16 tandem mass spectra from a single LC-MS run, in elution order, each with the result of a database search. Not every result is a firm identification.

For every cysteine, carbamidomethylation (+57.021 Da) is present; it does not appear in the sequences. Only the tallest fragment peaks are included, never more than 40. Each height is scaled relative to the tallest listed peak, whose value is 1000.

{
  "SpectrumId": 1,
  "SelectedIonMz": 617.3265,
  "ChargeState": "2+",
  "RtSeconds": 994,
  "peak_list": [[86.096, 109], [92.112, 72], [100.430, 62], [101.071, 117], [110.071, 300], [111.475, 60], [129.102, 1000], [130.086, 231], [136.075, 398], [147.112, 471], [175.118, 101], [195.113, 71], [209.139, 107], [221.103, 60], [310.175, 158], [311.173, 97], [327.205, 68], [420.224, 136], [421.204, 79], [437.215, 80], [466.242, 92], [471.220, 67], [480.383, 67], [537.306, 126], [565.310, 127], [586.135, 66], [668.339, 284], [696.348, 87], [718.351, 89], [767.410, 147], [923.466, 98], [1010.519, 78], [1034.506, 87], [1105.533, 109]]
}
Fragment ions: -
Peptide candidates: no confident match
Precursor neutral mass: 1232.638 Da

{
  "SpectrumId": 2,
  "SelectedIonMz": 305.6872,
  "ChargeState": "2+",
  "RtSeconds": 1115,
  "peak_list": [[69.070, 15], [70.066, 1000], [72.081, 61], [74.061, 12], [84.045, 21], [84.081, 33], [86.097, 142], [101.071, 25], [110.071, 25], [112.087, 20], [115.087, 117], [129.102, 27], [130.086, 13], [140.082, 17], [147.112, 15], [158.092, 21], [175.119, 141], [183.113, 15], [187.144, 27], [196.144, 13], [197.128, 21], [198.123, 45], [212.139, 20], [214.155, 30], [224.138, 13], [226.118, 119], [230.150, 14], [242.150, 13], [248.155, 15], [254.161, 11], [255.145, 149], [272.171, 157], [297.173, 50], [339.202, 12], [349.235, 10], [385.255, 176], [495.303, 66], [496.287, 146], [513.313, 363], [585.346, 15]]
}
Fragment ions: -
Peptide candidates: not identified
Precursor neutral mass: 609.360 Da

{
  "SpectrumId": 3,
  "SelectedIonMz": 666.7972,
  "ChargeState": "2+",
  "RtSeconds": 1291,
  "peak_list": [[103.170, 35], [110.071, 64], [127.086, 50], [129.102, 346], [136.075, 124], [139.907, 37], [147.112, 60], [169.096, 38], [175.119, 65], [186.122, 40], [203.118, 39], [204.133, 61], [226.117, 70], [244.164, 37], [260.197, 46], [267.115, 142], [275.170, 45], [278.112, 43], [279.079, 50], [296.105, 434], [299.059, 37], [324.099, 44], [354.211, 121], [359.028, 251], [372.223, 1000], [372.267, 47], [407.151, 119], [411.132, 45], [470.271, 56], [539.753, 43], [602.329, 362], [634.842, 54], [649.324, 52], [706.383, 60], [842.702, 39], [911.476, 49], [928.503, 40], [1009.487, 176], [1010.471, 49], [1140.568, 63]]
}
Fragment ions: -
Peptide candidates: no confident match
Precursor neutral mass: 1331.580 Da

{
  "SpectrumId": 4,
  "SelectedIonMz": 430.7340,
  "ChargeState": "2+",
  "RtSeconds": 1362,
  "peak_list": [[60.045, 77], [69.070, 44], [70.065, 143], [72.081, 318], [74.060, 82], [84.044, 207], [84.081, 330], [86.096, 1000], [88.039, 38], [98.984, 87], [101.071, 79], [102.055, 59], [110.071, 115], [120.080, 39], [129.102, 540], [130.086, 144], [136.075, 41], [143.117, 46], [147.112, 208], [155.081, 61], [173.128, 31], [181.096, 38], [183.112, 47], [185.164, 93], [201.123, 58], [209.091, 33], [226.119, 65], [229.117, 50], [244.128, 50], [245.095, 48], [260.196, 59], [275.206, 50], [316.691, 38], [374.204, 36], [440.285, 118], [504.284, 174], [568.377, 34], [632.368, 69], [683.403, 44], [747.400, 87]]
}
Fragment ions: -
Peptide candidates: unidentified
Precursor neutral mass: 859.453 Da

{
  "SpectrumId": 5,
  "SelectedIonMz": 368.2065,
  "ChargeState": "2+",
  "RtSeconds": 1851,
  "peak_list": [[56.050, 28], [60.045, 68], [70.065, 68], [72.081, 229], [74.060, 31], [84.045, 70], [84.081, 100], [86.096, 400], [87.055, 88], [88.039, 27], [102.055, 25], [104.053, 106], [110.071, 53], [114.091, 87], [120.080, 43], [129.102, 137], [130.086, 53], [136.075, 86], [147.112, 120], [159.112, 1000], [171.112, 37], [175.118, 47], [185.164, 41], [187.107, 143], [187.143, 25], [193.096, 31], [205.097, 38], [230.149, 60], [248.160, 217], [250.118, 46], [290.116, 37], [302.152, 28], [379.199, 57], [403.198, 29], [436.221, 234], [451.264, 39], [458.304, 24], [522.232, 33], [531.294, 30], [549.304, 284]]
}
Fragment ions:
| m/z | ion |
|---|---|
| 147.112 | y(1) +K |
| 248.160 | y(2) +T |
| 379.199 | y(3) +M |
| 436.221 | y(4) +G |
| 549.304 | y(5) +I |
| 187.107 | b(2) +SV |
| 129.102 | y(1)-H2O |
| 130.086 | y(1)-NH3 |
| 230.149 | y(2)-H2O |
| 531.294 | y(5)-H2O |
| 60.045 | a(1) |
| 159.112 | a(2) |
| 171.112 | int IG |
| 290.116 | int GMT |
| 302.152 | int IGM |
| 403.198 | int IGMT |
| 72.081 | immonium V |
| 74.060 | immonium T |
| 84.081 | immonium K-NH3 |
| 86.096 | immonium L/I |
| 104.053 | immonium M |
Peptide candidates:
#1 SVIGMTK - strong, 90%
Precursor neutral mass: 734.398 Da

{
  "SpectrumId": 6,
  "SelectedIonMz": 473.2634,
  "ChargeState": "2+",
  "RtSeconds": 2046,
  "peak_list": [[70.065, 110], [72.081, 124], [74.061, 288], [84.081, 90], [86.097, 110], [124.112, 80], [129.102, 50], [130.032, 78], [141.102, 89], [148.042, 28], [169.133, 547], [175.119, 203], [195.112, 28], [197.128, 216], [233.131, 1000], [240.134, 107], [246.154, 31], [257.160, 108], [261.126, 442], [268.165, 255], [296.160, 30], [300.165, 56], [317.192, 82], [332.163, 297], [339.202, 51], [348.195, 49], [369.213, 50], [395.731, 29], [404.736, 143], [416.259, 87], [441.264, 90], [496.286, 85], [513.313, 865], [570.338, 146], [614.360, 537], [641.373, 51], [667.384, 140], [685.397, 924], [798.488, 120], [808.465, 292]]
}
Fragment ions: -
Peptide candidates: not identified
Precursor neutral mass: 944.512 Da

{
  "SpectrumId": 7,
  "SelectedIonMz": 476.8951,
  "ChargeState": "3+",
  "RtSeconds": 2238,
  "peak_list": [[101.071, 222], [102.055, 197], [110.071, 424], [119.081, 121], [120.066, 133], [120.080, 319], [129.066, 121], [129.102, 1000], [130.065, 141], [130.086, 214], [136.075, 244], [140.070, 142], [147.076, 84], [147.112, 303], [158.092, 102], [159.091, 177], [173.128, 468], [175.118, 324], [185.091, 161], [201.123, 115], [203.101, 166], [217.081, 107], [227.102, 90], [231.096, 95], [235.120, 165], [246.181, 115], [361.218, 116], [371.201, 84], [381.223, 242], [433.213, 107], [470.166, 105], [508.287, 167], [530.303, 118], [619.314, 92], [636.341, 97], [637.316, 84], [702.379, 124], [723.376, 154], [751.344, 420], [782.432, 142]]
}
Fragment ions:
| m/z | ion |
|---|---|
| 147.112 | y(1) +K |
| 381.223 | y(3) +PH |
| 129.102 | y(1)-H2O |
| 130.086 | y(1)-NH3 |
| 101.071 | immonium Q |
| 110.071 | immonium H |
| 159.091 | immonium W |
Peptide candidates:
#1 TCQAWSSQVPHK - very weak, 35%
#2 other - moderate, 65%
Precursor neutral mass: 1427.663 Da

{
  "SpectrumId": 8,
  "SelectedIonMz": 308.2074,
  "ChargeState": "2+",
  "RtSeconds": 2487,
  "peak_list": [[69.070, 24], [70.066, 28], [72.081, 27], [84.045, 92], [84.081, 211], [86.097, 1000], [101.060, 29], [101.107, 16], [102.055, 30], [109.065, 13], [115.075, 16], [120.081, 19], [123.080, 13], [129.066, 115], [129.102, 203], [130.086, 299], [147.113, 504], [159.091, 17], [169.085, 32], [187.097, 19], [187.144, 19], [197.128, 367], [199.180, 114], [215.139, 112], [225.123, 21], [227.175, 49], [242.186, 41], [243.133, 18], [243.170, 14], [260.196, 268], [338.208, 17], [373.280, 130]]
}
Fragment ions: -
Peptide candidates: unidentified
Precursor neutral mass: 614.400 Da

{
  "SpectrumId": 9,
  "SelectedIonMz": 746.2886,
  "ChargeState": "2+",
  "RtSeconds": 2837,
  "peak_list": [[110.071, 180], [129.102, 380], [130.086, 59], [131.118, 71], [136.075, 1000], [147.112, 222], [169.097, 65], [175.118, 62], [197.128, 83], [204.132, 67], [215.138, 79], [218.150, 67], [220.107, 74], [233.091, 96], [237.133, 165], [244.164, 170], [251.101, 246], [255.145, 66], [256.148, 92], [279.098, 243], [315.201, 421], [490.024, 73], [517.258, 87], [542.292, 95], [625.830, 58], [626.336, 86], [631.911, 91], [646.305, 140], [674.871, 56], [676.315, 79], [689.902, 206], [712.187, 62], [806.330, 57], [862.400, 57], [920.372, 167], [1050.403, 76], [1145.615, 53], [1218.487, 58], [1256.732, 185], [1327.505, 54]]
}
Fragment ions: -
Peptide candidates: unknown
Precursor neutral mass: 1490.563 Da

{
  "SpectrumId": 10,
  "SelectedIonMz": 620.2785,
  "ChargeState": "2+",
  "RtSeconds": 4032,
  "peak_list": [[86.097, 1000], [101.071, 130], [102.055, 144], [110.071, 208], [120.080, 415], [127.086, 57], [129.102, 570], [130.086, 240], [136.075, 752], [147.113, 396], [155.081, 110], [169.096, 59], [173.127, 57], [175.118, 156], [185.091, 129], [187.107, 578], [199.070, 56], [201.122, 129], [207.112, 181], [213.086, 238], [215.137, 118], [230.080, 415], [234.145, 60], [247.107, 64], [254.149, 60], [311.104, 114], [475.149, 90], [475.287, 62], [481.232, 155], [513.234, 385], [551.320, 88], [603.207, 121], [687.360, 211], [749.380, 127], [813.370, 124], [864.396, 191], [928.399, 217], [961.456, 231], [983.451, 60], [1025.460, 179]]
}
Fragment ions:
| m/z | ion |
|---|---|
| 147.113 | y(1) +K |
| 551.320 | y(4) +QYL |
| 813.370 | y(6) +M[Oxidation]D |
| 928.399 | y(7) +D |
| 1025.460 | y(8) +P |
| 513.234 | y(8)++ |
| 129.102 | y(1)-H2O |
| 130.086 | y(1)-NH3 |
| 749.380 | y(6)-CH4SO |
| 961.456 | y(8)-CH4SO |
| 481.232 | y(8)-CH4SO++ |
| 187.107 | a(2) |
| 185.091 | int PD-CO |
| 213.086 | int PD |
| 475.149 | int PDM[Oxidation]D |
| 603.207 | int PDM[Oxidation]DQ |
| 86.097 | immonium L/I |
| 101.071 | immonium Q |
| 136.075 | immonium Y |
Peptide candidates:
#1 DVPDM[Oxidation]DQYLK - moderate, 80%
#2 other - very weak, 20%
Precursor neutral mass: 1238.542 Da

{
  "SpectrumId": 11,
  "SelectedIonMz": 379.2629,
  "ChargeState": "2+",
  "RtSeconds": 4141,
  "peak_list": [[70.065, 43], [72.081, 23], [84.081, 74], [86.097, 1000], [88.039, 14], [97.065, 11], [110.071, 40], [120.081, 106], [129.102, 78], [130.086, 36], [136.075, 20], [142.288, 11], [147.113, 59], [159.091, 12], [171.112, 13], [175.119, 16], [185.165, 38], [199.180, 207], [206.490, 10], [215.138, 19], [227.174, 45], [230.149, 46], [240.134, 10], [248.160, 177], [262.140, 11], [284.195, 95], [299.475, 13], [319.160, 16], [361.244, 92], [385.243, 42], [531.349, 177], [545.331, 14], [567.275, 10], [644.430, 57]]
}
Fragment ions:
| m/z | ion |
|---|---|
| 147.113 | y(1) +K |
| 248.160 | y(2) +T |
| 361.244 | y(3) +I |
| 531.349 | y(5) +GI |
| 644.430 | y(6) +L |
| 227.174 | b(2) +LL |
| 284.195 | b(3) +G |
| 129.102 | y(1)-H2O |
| 130.086 | y(1)-NH3 |
| 230.149 | y(2)-H2O |
| 199.180 | a(2) |
| 171.112 | int LG |
| 215.138 | int IT |
| 385.243 | int GIIT |
| 84.081 | immonium K-NH3 |
| 86.097 | immonium L/I |
Peptide candidates:
#1 LLGIITK - strong, 90%
Precursor neutral mass: 756.511 Da

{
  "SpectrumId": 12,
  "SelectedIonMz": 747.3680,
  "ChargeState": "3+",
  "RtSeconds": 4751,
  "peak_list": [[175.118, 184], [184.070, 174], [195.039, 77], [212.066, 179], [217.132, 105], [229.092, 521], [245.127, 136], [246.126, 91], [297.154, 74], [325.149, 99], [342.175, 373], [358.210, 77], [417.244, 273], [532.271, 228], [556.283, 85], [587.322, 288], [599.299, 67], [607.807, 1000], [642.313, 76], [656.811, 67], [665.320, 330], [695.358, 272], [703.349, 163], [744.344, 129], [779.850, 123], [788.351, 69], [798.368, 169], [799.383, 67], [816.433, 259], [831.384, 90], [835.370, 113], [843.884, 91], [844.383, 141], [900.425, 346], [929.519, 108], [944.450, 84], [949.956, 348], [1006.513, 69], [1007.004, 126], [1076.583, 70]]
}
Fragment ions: -
Peptide candidates: unknown
Precursor neutral mass: 2239.082 Da

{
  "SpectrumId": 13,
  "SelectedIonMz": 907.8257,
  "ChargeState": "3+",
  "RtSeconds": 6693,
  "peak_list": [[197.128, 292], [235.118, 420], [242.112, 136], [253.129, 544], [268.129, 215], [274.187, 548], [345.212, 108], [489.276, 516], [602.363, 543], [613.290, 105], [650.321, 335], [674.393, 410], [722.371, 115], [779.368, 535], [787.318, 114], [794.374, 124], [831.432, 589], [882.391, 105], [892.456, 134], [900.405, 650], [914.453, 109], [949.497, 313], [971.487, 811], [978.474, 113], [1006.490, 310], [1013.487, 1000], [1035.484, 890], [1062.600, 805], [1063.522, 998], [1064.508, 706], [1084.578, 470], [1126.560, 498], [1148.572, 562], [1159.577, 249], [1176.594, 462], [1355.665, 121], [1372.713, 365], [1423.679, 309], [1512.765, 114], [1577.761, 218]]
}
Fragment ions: -
Peptide candidates: no reliable match
Precursor neutral mass: 2720.455 Da

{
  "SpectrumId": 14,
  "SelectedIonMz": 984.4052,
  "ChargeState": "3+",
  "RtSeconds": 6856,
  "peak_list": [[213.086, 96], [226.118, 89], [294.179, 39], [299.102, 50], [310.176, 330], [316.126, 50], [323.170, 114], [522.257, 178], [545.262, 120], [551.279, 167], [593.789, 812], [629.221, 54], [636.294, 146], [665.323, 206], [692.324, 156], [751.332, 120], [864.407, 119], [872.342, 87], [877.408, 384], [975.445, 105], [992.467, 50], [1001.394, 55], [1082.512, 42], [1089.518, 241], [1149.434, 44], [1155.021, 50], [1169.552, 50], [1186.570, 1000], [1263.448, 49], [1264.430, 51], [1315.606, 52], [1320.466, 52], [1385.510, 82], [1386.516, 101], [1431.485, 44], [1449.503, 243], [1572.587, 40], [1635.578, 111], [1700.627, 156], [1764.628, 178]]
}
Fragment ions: -
Peptide candidates: unknown
Precursor neutral mass: 2950.194 Da

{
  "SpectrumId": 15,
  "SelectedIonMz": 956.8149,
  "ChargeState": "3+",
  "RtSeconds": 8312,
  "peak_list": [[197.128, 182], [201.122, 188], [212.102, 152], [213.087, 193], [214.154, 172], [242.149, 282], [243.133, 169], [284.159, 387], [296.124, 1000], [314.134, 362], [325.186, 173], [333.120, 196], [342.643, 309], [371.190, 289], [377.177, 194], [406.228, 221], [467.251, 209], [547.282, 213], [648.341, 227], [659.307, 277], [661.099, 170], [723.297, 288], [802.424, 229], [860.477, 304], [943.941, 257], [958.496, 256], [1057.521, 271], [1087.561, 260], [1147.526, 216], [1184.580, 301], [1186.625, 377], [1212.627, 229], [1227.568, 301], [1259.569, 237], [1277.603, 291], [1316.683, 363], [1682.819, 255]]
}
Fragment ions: -
Peptide candidates: unidentified
Precursor neutral mass: 2867.423 Da

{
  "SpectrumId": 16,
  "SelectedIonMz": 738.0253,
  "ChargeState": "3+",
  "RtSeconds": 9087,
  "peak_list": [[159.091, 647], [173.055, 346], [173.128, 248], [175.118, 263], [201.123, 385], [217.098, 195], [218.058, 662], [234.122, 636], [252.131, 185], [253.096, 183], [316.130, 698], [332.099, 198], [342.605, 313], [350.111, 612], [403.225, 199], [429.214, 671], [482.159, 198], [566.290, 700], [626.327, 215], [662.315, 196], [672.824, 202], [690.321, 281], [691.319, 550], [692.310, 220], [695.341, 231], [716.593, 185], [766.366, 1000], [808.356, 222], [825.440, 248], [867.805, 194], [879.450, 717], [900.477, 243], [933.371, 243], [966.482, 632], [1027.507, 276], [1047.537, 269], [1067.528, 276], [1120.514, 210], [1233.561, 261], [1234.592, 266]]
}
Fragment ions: -
Peptide candidates: unknown
Precursor neutral mass: 2211.054 Da

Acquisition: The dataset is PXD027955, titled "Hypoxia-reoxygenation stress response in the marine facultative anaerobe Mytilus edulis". The sample under study is from Mytilus edulis. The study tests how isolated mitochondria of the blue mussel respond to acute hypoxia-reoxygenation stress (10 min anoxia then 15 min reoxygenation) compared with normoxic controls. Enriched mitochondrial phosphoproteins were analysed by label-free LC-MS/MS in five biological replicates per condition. Sample conditions: material: digestive gland mitochondria; extract: phosphoprotein enrichment; treatment: normoxic control. Protease: trypsin. The mass spectrometer used for acquisition was Q Exactive.